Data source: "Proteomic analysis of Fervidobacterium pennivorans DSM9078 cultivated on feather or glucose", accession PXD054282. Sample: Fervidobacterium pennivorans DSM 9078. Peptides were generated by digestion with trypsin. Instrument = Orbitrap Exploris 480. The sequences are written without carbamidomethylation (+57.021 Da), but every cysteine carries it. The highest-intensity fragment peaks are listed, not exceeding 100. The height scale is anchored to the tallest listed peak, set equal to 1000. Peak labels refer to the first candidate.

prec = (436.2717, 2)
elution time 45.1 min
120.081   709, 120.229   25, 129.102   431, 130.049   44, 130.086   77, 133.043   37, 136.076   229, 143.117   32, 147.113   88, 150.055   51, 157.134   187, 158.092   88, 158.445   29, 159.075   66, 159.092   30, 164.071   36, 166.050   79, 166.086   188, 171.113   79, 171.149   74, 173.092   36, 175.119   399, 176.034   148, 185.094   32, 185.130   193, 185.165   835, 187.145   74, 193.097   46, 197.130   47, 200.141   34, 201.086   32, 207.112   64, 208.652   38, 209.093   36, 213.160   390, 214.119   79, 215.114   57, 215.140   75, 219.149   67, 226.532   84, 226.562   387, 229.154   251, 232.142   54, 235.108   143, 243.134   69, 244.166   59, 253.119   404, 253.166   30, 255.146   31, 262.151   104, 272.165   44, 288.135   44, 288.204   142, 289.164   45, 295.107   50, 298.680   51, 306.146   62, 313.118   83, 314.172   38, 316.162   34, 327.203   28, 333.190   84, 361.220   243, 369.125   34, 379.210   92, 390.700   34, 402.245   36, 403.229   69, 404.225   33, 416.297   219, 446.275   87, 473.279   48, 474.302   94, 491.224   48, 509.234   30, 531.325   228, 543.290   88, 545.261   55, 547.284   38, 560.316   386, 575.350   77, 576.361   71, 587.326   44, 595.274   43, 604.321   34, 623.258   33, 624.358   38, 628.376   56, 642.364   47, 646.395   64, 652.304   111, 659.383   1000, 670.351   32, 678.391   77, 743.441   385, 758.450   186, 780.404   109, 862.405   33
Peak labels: 175.12 -> y1 +R; 232.14 -> y2 +G; 333.19 -> y3 +T; 560.32 -> y5 +LN; 659.38 -> y6 +V; 758.45 -> y7 +V; 213.16 -> b2 +LV; 158.09 -> y1-NH3; 215.11 -> y2-NH3; 316.16 -> y3-NH3; 543.29 -> y5-NH3; 642.36 -> y6-NH3; 185.17 -> a2; 327.20 -> int(VLN)
Suggested sequence: LVVLNTGR (prob. 98%)
Mass error: +0.2 ppm
Backbone bonds with an ion: 6 of 7
Measured neutral mass: 870.529 Da
Specificity: one end was not made by the enzyme
Stretches of unproven order: L4-N5